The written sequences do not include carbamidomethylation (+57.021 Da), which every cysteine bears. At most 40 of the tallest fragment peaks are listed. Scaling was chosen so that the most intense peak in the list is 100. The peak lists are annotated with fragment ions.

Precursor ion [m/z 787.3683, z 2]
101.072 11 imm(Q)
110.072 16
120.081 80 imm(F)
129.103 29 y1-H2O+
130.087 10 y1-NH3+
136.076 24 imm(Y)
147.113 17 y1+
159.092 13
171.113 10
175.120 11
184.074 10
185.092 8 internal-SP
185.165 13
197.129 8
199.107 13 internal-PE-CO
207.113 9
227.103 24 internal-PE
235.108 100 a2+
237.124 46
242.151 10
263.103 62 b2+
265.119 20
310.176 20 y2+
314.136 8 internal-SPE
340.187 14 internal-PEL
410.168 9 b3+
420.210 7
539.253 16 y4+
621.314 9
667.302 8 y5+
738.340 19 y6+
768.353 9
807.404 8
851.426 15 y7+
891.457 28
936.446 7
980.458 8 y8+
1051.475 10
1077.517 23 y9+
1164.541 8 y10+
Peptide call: DFFSPELAQNDYK
Posterior probability: 90%
Formula: C72H100N16O24; Calculated mass: 1572.7096 Da; Species: Neurospora crassa; Precursor neutral mass: 1572.722 Da

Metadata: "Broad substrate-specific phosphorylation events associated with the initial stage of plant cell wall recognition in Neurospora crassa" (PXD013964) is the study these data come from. Biological source: Neurospora crassa. Sample conditions: strain: FGSC 2489; genotype: wild type; medium: Vogel's salts, pre-grown on 2% sucrose; treatment: D-galacturonic acid + L-rhamnose; dose: 1 mM each; time: 2 minute. Digestion was done with trypsin. Instrument = Q Exactive.